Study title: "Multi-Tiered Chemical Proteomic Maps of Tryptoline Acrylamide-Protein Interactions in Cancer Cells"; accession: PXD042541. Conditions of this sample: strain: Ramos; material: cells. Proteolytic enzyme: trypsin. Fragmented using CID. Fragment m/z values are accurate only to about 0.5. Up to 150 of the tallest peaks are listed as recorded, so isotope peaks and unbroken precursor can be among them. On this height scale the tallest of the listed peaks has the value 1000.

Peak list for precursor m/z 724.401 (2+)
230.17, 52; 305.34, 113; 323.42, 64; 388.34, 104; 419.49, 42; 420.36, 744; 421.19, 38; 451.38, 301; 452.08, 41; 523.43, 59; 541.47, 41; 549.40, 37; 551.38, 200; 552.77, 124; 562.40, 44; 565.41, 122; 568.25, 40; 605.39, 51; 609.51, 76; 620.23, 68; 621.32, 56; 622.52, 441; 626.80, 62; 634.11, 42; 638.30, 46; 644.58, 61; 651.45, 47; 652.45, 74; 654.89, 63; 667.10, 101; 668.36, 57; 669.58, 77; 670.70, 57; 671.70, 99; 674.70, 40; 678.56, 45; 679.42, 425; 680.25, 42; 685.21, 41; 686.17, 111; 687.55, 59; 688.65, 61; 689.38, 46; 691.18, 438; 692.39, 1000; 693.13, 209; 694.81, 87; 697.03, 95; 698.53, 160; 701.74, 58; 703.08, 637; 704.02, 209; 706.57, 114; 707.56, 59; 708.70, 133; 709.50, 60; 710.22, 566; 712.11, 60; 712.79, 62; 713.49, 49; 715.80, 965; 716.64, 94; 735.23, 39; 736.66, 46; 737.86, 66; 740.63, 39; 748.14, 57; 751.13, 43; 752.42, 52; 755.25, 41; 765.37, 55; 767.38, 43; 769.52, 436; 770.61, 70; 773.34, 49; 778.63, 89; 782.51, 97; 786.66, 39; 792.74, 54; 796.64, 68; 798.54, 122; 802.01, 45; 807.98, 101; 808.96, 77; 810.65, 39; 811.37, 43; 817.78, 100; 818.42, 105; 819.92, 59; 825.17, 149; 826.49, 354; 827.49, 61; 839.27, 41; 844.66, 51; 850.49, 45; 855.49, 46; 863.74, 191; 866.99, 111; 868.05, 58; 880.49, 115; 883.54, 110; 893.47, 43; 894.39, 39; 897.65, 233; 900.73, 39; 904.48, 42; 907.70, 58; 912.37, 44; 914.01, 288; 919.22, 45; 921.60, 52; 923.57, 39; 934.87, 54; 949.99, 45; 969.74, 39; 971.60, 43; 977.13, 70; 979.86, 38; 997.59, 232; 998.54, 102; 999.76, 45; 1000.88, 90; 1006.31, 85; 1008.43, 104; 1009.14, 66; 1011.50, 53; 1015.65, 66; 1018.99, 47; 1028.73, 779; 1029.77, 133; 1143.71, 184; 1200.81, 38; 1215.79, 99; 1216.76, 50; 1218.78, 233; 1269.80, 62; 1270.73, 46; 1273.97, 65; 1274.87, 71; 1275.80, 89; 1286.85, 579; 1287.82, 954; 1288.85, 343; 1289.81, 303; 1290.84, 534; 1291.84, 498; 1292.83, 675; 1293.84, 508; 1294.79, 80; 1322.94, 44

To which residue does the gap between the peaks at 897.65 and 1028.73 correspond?
For a gap of 131.08, the match is methionine (M), with residue mass 131.04.

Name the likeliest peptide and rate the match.
(tmtpro)-DMQFGNK(tmtpro)
Conf.: 99%

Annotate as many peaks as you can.
b1 420.36
b1 iso1 421.19
y1 451.38
a2 523.43
b2 551.38
y2 565.41
y3 622.52
a3 651.45
b3 679.42
b3 iso1 680.25
p-H2O++ 715.80
y4 769.52
y4 iso1 770.61
a4 798.54
b4 826.49
b4 iso1 827.49
b5 883.54
y5 897.65
b6 997.59
b6 iso1 998.54
y6 1028.73
y6 iso1 1029.77

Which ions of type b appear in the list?
b1, b2, b3, b4, b5 and b6.